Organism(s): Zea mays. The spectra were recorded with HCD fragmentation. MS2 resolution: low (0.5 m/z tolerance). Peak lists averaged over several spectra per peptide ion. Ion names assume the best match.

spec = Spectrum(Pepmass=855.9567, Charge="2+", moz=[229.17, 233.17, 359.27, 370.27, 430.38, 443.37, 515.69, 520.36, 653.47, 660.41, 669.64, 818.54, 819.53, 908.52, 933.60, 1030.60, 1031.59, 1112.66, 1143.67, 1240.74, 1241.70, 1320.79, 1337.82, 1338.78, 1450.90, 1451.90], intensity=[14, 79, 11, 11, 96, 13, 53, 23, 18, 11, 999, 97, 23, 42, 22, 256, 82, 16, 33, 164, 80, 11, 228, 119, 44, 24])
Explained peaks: a2 (233.17), y4 (430.38), a4 (443.37), y10++ (515.69), a6 (653.47), y13++ (669.64), y8 (818.54), y8 isotope (819.53), y9 (933.60), y10 (1030.60), y10 isotope (1031.59), y11 (1143.67), y12 (1240.74), y12 isotope (1241.70), y13-NH3 (1320.79), y13 (1337.82), y13 isotope (1338.78), y14 (1450.90), y14 isotope (1451.90)
Peptide candidates:
1. YPLPPLPDATTDLAAR (0.99)
Formula: C78H123N19O24 | Cleavages seen: 8 of 15